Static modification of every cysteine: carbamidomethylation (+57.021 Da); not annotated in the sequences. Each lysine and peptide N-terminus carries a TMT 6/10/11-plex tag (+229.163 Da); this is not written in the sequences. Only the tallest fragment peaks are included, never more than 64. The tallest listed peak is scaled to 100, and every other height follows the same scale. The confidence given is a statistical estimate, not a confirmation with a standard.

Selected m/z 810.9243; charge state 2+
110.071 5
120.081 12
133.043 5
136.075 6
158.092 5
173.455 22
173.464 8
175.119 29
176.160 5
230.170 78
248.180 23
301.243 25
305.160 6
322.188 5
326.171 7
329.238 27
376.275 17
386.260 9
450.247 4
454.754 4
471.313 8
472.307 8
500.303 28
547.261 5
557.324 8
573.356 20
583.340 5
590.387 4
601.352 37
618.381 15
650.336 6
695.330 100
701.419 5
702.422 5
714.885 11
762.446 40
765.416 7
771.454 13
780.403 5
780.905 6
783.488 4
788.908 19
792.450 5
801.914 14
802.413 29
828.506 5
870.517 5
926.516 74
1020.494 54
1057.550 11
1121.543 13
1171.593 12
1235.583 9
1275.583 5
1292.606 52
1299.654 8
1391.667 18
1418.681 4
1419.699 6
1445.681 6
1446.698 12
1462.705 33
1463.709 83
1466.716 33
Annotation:
175.119,y1 +R
322.188,y2 +F
450.247,y3 +Q
695.330,y5 +MN
1020.494,y8 +PLD
1121.543,y9 +T
1235.583,y10 +N
1292.606,y11 +G
329.238,b1 +V
386.260,b2 +G
500.303,b3 +N
601.352,b4 +T
926.516,b7 +PLD
1057.550,b8 +M
1171.593,b9 +N
1299.654,b10 +Q
158.092,y1-NH3
305.160,y2-NH3
547.261,y4-NH3
1275.583,y11-NH3
583.340,b4-H2O
301.243,a1
472.307,a3
573.356,a4
801.914,parent-H2O(2+)
802.413,parent-NH3(2+)
326.171,int. PLD
120.081,immonium F
230.170,intact tag
Likeliest peptide: VGNTPLDMNQFR
Chance of being right: 0.99
Lower-ranked matches: nothing close
Mods: only the fixed ones | Formula: C67[13C]4H114N19[15N]O21S | Matched intensity: 60% | Bonds covered: 9 of 11 | From protein: Peroxisomal carnitine O-octanoyltransferase (CROT, Q9UKG9) | Organism: Homo sapiens

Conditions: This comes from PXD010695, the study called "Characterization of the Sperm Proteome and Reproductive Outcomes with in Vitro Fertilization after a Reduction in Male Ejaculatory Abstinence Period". Sample from Homo sapiens. The sample: material: sperm from semen; clinical group: normal. Proteins were proteolysed with trypsin. The instrument was Orbitrap Fusion, and the fragmentation method was HCD.